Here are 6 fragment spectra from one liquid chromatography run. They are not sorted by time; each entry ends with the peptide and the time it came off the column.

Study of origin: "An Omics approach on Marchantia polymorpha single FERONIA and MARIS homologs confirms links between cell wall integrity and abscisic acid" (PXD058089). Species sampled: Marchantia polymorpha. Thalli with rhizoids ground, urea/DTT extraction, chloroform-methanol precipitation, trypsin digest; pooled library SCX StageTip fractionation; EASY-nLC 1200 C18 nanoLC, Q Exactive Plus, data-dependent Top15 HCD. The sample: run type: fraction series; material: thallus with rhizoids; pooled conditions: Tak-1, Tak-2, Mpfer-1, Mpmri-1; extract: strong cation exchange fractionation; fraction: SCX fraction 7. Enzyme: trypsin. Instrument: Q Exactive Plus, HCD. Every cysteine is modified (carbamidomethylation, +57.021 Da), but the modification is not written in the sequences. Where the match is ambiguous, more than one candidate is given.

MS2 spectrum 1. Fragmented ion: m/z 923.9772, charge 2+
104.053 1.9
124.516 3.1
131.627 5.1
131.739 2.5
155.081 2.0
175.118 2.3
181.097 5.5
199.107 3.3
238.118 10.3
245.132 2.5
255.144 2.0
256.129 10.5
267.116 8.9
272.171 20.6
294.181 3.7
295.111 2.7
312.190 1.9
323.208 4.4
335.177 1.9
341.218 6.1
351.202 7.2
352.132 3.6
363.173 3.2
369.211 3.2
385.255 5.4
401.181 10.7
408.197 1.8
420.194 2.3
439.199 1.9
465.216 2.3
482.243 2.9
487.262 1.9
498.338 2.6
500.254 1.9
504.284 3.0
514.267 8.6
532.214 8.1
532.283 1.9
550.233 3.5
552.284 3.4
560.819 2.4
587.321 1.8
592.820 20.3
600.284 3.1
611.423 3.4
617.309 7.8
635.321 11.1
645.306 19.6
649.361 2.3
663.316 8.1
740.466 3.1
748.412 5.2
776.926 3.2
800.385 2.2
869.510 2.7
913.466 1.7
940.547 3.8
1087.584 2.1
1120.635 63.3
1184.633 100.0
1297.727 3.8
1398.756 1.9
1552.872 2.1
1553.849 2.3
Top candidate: MYGPTIPM[+15.9949]AEEILIPR
How sure: 0.99
Interpreted peaks: 104.05 [imm M], 155.08 [internal GP], 175.12 [y1], 181.10 [internal PT-H2O], 199.11 [internal PT], 238.12 [internal GPT-H2O], 255.14 [y2-NH3], 256.13 [internal GPT], 267.12 [a2], 272.17 [y2], 294.18 [internal PTI-H2O], 295.11 [b2], 312.19 [internal PTI], 352.13 [b3], 369.21 [internal GPTI], 385.26 [y3], 498.34 [y4], 550.23 [b5], 560.82 [y10-CH4SO^2], 592.82 [y10^2], 611.42 [y5], 635.32 [a6], 645.31 [b6-H2O], 649.36 [y11^2], 663.32 [b6], 740.47 [y6], 748.41 [y13^2], 776.93 [y14^2], 869.51 [y7], 940.55 [y8], 1087.58 [y9], 1120.64 [y10-CH4SO], 1184.63 [y10], 1297.73 [y11], 1398.76 [y12]
Recorded at 88.6 min

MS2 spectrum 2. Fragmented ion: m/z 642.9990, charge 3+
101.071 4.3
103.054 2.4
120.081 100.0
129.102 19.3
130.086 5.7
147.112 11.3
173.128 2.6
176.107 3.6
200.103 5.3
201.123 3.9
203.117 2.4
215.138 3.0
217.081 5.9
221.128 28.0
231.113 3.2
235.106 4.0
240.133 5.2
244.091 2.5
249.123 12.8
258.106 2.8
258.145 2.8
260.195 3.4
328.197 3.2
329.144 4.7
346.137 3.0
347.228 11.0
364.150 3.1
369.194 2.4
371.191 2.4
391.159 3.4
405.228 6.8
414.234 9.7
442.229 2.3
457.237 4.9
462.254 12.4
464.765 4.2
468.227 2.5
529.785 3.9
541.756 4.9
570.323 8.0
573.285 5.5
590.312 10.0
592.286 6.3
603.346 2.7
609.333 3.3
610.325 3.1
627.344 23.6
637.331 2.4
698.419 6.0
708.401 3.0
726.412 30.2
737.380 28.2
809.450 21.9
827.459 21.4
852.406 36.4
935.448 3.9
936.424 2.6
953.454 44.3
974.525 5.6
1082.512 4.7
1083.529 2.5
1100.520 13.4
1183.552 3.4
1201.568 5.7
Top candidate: KAQELGVTFTDFQDSLK
How sure: 0.99
Interpreted peaks: 101.07 [imm Q], 120.08 [imm F], 129.10 [y1-H2O], 130.09 [y1-NH3], 147.11 [y1], 173.13 [internal VT-CO], 200.10 [internal AQ], 201.12 [internal VT], 217.08 [internal TD], 221.13 [internal TF-CO], 231.11 [internal TF-H2O], 240.13 [internal GVT-H2O], 244.09 [internal QD], 249.12 [internal TF], 258.11 [internal QE], 258.15 [internal GVT], 260.20 [y2], 328.20 [b3], 329.14 [internal AQE], 346.14 [internal FTD-H2O], 347.23 [y3], 364.15 [internal FTD], 369.19 [y6^2], 371.19 [internal QEL], 391.16 [internal DFQ], 405.23 [b8-H2O^2], 414.23 [b8^2], 442.23 [internal AQEL], 457.24 [b4], 462.25 [y4], 468.23 [y8-H2O^2], 541.76 [y9-H2O^2], 570.32 [b5], 573.29 [y5-NH3], 590.31 [y5], 592.29 [y10-H2O^2], 609.33 [b6-H2O], 627.34 [b6], 698.42 [a7], 708.40 [b7-H2O], 726.41 [b7], 737.38 [y6], 809.45 [b8-H2O], 827.46 [b8], 852.41 [y7], 935.45 [y8-H2O], 936.42 [y8-NH3], 953.45 [y8], 974.53 [b9], 1082.51 [y9-H2O], 1100.52 [y9], 1183.55 [y10-H2O], 1201.57 [y10]
Recorded at 81.2 min

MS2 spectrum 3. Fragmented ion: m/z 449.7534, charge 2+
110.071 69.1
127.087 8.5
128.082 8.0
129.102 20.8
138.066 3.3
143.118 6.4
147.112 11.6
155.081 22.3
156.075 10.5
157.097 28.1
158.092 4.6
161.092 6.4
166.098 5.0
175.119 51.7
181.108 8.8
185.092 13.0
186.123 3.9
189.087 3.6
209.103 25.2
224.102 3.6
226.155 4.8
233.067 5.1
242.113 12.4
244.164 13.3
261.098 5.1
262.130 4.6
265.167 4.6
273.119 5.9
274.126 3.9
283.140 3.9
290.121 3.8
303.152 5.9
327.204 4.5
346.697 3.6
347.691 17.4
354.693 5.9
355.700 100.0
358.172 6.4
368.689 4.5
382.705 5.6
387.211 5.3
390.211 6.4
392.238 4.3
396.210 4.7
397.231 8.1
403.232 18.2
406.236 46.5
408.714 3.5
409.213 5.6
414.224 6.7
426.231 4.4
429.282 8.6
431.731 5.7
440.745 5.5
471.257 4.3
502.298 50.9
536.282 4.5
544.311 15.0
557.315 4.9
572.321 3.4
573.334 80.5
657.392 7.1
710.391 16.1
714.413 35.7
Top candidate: SPGLDGKPK
How sure: 0.99
Interpreted peaks: 129.10 [y1-H2O], 147.11 [y1], 157.10 [a2], 185.09 [b2], 224.10 [b3-H2O], 226.16 [y2-H2O], 242.11 [b3], 244.16 [y2], 397.23 [y8-H2O^2], 406.24 [y8^2], 429.28 [y4], 440.75 [precursor-H2O^2], 544.31 [y5], 657.39 [y6], 714.41 [y7]
Recorded at 10.7 min

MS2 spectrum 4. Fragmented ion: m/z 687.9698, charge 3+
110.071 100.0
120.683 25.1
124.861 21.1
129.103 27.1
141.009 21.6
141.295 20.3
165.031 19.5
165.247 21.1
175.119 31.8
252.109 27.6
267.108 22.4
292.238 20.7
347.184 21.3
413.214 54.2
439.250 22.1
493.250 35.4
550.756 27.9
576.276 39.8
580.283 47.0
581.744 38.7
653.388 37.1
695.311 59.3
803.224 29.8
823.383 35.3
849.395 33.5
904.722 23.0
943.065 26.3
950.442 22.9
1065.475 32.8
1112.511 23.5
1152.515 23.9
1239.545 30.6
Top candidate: HNLQSDQSSDTCIYHEK
How sure: 0.99
Interpreted peaks: 110.07 [imm H], 129.10 [y1-H2O], 252.11 [b2], 267.11 [internal HE], 347.18 [b3-H2O], 413.21 [y3], 493.25 [b4], 576.28 [y4], 580.28 [b5], 695.31 [b6], 823.38 [b7], 849.40 [y6], 950.44 [y7], 1065.48 [y8], 1152.52 [y9], 1239.55 [y10]
Recorded at 29.9 min

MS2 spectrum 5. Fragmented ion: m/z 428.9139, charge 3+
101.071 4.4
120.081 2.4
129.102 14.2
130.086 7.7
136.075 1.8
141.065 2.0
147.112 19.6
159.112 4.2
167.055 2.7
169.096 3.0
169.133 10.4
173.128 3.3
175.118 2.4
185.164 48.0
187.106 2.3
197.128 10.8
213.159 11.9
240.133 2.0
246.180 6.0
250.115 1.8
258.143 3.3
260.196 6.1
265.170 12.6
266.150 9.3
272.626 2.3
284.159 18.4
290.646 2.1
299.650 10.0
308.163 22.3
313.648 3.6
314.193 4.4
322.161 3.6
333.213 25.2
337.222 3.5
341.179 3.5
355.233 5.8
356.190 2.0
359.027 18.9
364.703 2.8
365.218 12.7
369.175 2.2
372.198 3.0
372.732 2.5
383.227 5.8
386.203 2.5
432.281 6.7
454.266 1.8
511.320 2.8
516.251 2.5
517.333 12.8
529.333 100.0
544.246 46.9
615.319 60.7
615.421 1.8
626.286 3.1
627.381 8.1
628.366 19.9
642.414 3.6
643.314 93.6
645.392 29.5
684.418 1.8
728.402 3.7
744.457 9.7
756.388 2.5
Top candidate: TRDGNVIPVSVK
How sure: 0.99
Interpreted peaks: 129.10 [y1-H2O], 130.09 [y1-NH3], 147.11 [y1], 159.11 [internal VS-CO], 169.10 [internal VS-H2O], 169.13 [internal PV-CO], 185.16 [internal VI-CO], 187.11 [internal VS], 197.13 [internal PV], 213.16 [internal VI], 246.18 [y2], 265.17 [y5^2], 266.15 [internal PVS-H2O], 272.63 [b5^2], 284.16 [internal PVS], 313.65 [b6-NH3^2], 322.16 [b6^2], 333.21 [y3], 383.23 [internal PVSV], 432.28 [y4], 511.32 [y5-H2O], 516.25 [a5], 529.33 [y5], 544.25 [b5], 615.32 [a6], 626.29 [b6-NH3], 642.41 [y6], 643.31 [b6]
Recorded at 44.5 min

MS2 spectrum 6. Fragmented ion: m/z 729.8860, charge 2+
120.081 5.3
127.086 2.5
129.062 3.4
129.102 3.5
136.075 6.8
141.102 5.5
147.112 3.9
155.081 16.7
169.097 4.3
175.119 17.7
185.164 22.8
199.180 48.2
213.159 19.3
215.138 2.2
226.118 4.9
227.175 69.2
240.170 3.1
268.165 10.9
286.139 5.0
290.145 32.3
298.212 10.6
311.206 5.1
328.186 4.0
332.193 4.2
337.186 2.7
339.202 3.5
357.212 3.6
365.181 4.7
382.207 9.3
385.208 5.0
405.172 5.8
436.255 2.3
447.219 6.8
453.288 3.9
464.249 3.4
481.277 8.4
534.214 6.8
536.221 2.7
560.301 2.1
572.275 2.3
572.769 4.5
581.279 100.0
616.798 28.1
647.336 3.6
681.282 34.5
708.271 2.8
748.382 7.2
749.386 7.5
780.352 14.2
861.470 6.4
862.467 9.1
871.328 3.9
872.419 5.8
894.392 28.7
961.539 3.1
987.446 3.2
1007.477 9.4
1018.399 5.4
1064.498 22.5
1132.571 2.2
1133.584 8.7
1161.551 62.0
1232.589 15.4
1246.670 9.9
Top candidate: LLAPGLNVFEDDR
How sure: 0.99
Interpreted peaks: 120.08 [imm F], 127.09 [internal PG-CO], 141.10 [internal AP-CO], 155.08 [internal PG], 169.10 [internal AP], 175.12 [y1], 199.18 [a2], 226.12 [internal APG], 227.18 [b2], 268.17 [internal PGL], 290.15 [y2], 298.21 [b3], 339.20 [internal LAPG], 382.21 [internal PGLN], 405.17 [y3], 481.28 [internal PGLNV], 534.21 [y4], 572.28 [y10-H2O^2], 572.77 [y10-NH3^2], 581.28 [y10^2], 616.80 [y11^2], 681.28 [y5], 780.35 [y6], 894.39 [y7], 1007.48 [y8], 1064.50 [y9], 1161.55 [y10], 1232.59 [y11]
Recorded at 84.9 min